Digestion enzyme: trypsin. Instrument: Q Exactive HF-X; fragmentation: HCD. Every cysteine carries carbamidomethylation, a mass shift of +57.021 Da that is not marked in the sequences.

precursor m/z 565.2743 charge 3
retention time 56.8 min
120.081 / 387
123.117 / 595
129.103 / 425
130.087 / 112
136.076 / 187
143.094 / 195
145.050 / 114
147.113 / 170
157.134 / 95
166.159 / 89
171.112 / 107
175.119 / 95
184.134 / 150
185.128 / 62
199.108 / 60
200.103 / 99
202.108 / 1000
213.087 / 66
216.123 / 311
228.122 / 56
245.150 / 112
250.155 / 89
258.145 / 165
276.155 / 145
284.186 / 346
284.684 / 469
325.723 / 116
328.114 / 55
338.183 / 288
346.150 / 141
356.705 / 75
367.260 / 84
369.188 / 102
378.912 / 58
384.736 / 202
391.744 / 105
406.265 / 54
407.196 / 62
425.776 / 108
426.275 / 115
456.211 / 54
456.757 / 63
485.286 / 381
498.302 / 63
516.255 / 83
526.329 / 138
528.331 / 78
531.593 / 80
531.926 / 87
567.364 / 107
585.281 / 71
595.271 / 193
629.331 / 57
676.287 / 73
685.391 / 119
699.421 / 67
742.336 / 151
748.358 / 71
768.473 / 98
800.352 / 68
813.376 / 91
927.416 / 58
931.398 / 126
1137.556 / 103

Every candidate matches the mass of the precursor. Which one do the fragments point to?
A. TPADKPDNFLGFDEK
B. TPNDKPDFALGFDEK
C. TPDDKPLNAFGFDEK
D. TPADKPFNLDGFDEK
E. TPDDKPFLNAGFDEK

C
Matched ions (b and y): 5 for A, 5 for B, 10 for C, 5 for D and 6 for E.

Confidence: 0.99
Fragment annotation: 120.081 = imm(F); 129.103 = y1-H2O; 130.087 = y1-NH3; 147.113 = y1; 171.112 = a2; 199.108 = b2; 258.145 = y2-H2O; 276.155 = y2; 407.196 = y7++; 531.593 = y14+++; 531.926 = y14+++ M+1; 595.271 = y5; 742.336 = y6; 748.358 = y13++; 813.376 = y7; 927.416 = y8; 1137.556 = y10